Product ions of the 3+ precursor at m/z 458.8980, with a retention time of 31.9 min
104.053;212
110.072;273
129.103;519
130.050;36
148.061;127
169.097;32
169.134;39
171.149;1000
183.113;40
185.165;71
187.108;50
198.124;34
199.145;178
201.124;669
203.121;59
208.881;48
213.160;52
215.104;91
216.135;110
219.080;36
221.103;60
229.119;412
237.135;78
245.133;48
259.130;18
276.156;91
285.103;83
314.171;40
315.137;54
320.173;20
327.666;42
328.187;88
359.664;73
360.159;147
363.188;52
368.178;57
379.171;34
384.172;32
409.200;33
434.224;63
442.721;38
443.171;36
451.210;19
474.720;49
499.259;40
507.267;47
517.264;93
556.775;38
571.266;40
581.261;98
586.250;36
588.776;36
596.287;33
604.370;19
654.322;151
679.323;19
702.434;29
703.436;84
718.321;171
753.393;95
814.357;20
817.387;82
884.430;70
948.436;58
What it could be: no reliable match
Precursor neutral mass: 1373.672 Da

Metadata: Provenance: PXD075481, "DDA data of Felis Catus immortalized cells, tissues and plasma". Sample organism: Felis catus. Cleavage enzyme: trypsin. Setup: Q Exactive HF, HCD.